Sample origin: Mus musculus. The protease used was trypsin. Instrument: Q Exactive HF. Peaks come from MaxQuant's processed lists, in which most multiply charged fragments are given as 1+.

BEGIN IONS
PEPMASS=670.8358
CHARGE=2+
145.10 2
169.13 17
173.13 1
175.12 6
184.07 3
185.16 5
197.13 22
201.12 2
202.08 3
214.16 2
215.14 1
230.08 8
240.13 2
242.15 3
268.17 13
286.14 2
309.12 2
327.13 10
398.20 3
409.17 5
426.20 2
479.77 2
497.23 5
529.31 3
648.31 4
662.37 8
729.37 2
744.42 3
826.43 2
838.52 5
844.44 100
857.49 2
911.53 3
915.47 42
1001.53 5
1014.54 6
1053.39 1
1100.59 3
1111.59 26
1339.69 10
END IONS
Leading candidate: NDPVAPVMVQDR
Conf.: very high, 99%
Modified residues: none
Theoretical neutral mass: 1339.6554 Da
Bonds covered: 6 of 11
Protein match: Ubiquitin carboxyl-terminal hydrolase 19 (Usp19, Q3UJD6)
Species: Mus musculus
Peak annotations:
ion	m/z
int PV-CO	169.13
y1+	175.12
int PV	197.13
a2+	202.08
b2+	230.08
int PVA	268.17
b3-H2O+	309.12
b3+	327.13
a4+	398.20
b4-NH3+	409.17
b4+	426.20
b5+	497.23
y5+	648.31
y6-H2O+	729.37
y7+	844.44
y8+	915.47
y9+	1014.54
y10+	1111.59